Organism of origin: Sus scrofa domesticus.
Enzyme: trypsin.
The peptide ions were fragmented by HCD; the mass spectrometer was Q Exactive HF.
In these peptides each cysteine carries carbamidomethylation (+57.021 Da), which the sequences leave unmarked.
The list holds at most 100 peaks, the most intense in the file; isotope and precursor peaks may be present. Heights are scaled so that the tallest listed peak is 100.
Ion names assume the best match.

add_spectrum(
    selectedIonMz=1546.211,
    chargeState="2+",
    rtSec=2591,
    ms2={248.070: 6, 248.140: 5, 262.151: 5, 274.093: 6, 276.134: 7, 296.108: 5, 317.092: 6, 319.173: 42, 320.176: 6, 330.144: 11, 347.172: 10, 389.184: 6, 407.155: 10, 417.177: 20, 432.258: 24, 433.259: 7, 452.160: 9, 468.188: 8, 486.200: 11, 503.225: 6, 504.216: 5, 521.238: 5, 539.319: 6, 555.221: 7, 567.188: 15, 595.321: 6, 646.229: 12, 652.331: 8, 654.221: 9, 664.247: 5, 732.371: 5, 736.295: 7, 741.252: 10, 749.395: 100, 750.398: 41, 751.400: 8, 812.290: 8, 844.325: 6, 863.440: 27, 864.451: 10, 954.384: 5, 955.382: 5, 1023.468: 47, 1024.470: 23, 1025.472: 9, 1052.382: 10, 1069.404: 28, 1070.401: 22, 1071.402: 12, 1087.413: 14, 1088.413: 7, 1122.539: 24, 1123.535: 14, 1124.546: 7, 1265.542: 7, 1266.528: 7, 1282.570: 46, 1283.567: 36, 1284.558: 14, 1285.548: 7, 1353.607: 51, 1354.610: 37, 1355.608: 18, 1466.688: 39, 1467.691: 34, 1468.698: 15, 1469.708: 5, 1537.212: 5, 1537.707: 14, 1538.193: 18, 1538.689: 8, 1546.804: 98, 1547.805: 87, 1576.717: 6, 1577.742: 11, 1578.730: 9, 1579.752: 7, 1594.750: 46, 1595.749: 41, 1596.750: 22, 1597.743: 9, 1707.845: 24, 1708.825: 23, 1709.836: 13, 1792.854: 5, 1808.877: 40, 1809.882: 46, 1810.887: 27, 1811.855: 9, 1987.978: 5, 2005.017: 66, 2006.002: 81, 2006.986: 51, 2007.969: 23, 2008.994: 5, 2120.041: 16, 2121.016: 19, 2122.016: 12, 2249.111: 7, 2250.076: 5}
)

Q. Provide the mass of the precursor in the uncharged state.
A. Subtract 1.00728 from the m/z and multiply the result by 2: 3090.407 Da.

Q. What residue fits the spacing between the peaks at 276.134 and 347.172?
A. A residue mass of 71.037, that of alanine (A), matches the observed gap of 71.038.

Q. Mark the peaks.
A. 262.151 y2; 319.173 y3; 432.258 y4; 595.321 y5; 749.395 y7; 863.440 y8; 1023.468 y9; 1122.539 y10; 1282.570 y11; 1353.607 y12; 1466.688 y13; 1594.750 y14; 1707.845 y15; 1808.877 y16; 2005.017 y18; 2120.041 y19; 276.134 b2; 347.172 b3; 521.238 b5; 844.325 b7; 1087.413 b9; 732.371 y7-17; 1577.742 y14-17; 1987.978 y18-17; 330.144 b3-17; 417.177 b4-17; 503.225 b5-18; 504.216 b5-17; 664.247 b6-17; 954.384 b8-18; 1069.404 b9-18; 1265.542 b11-18; 1266.528 b11-17; 248.140 a2; 1537.212 precursor-18(2+); 1537.707 precursor-17(2+); 248.070 SC internal; 407.155 YQD internal; 452.160 CYQ internal; 539.319 PVTLQ internal; 567.188 CYQD internal; 320.176 y3 isotope; 433.259 y4 isotope; 750.398 y7 isotope; 751.400 y7 2nd isotope; 864.451 y8 isotope; 955.382 b8-18 isotope; 1024.470 y9 isotope; 1025.472 y9 2nd isotope; 1070.401 b9-18 isotope; 1071.402 b9-18 2nd isotope; 1088.413 b9 isotope; 1123.535 y10 isotope; 1124.546 y10 2nd isotope; 1283.567 y11 isotope; 1354.610 y12 isotope; 1355.608 y12 2nd isotope; 1467.691 y13 isotope; 1468.698 y13 2nd isotope; 1469.708 y13 3rd isotope; 1595.749 y14 isotope; 1596.750 y14 2nd isotope; 1597.743 y14 3rd isotope; 1809.882 y16 isotope; 1810.887 y16 2nd isotope

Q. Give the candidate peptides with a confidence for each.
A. QFASSCYQDPVTLQLACVCNPGYIGSR 0.99

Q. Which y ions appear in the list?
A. y2, y3, y4, y5, y7, y8, y9, y10, y11, y12, y13, y14, y15, y16, y18 and y19.

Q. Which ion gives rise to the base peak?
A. The peak at m/z 749.395 is assigned to y7, which represents the last 7 residues (PGYIGSR), charge 1+.